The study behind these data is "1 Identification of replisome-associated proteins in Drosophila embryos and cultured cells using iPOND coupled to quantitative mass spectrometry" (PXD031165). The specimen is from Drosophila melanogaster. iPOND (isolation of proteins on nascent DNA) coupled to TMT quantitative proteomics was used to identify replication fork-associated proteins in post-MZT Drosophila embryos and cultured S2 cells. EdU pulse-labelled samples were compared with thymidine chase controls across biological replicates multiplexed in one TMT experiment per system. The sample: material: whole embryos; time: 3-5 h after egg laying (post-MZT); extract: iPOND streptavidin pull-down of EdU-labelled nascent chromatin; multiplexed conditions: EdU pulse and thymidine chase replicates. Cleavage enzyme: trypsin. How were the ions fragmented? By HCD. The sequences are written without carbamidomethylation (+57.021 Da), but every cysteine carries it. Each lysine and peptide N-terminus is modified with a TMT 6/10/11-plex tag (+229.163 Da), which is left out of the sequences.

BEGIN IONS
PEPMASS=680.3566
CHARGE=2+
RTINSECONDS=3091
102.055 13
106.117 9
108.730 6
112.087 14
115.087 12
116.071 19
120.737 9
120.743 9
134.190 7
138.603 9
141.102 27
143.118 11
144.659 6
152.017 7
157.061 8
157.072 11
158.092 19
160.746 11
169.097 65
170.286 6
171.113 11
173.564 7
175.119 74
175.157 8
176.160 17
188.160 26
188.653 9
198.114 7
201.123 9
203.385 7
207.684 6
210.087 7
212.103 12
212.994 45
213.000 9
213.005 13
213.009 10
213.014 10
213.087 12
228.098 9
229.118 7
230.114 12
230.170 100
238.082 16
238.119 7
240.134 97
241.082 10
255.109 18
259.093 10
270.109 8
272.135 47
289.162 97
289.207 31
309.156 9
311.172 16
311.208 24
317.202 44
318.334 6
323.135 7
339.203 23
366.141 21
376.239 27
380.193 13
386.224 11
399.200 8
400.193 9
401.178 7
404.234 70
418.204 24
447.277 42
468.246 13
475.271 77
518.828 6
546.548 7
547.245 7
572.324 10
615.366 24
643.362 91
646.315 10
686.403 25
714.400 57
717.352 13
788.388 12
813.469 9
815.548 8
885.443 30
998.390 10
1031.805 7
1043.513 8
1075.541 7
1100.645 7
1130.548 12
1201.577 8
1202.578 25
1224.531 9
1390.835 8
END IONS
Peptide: SSAPAAVEENR - 99%
Mods: only the fixed ones | Elemental formula: C53[13C]4H95N16[15N]O21 | Monoisotopic mass: 1358.6993 Da | Share of listed intensity explained: 68% | Organism: Drosophila melanogaster | Neutral mass: 1358.699 Da | Order not shown by the fragments: none
Ion assignments: y(1) 175.119, y(2) 289.162, y(3) 418.204, y(4) 547.245, y(5) 646.315, y(6) 717.352, y(7) 788.388, y(8) 885.443, y(10) 1043.513, b(1) 317.202, b(2) 404.234, b(3) 475.271, b(4) 572.324, b(5) 643.362, b(6) 714.400, b(7) 813.469, y(1)-NH3 158.092, y(2)-NH3 272.135, y(3)-H2O 400.193, y(3)-NH3 401.178, b(2)-H2O 386.224, a(1) 289.207, a(2) 376.239, a(3) 447.277, a(5) 615.366, a(6) 686.403, internal AP-CO 141.102, internal AV-CO 143.118, internal AP 169.097, internal AV 171.113, internal VE-CO 201.123, internal VE 229.118, internal APA 240.134, internal EE-H2O 241.082, internal EE 259.093, internal APAA 311.172, internal PAAV 339.203, internal PAAVE 468.246, imm. E 102.055, imm. R-NH3 112.087, whole tag 230.170